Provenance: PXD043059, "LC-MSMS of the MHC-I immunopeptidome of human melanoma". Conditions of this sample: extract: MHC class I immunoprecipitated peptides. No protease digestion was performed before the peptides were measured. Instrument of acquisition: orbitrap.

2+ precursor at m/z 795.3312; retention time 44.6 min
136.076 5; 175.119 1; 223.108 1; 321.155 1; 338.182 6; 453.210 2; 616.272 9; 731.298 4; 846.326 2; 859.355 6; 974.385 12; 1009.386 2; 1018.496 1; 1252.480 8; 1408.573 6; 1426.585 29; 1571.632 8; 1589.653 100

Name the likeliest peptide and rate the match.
{"YSSSRYDDYDRY": 0.99}

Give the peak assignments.
136.076	Y immonium
223.108	a2
321.155	y2-NH3
338.182	y2
453.210	y3
616.272	y4
731.298	y5
846.326	y6
859.355	b7
974.385	b8
1009.386	y7
1252.480	b10
1408.573	b11
1426.585	y11
1589.653	prec

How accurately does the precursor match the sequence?
The calculated m/z comes out at 795.3288, for an error of +3.0 ppm.

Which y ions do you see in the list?
y2, y3, y4, y5, y6, y7 and y11.

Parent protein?
Serine/arginine-rich splicing factor 10 (SRSF10, O75494), residues 105 to 116.

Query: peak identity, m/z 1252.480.
At m/z 1252.480 the ion is b10, which denotes the first 10 residues (YSSSRYDDYD), charge 1+.